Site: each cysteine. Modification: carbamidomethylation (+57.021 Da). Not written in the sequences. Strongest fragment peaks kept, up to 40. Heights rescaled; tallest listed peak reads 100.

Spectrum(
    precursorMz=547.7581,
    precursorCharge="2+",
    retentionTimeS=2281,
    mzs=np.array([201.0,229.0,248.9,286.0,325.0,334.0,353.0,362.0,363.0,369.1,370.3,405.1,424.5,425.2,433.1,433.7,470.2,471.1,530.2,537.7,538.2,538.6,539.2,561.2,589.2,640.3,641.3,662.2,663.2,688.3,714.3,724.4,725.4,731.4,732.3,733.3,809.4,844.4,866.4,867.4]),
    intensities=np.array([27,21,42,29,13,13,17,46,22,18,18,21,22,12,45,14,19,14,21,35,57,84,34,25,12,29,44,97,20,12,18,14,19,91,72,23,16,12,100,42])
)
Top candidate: DLGFTQEER [near certain, 99%]
Molecular formula: C46H71N13O18; Theoretical neutral mass: 1093.5040 Da; Matched intensity: 42%; Backbone bonds with an ion: 4 of 8; Precursor neutral mass: 1093.502 Da
Annotated peaks:
561.2	y4
662.2	y5
809.4	y6
866.4	y7
433.7	y7^2
229.0	b2
286.0	b3
201.0	a2
405.1	y6^2 or a4
433.1	y3 or b4
538.6	parent-18^2
663.2	y5 iso1
867.4	y7 iso1

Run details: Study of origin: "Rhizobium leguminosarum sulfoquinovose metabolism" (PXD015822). This sample is of Rhizobium cf. leguminosarum origin. Sample conditions: material: whole cell lysate; treatment: sulfoquinovose. The digest was prepared with trypsin. Recorded with CID fragmentation (instrument: LTQ Orbitrap Elite). Fragments were measured at unit resolution, so match them within 0.5 m/z.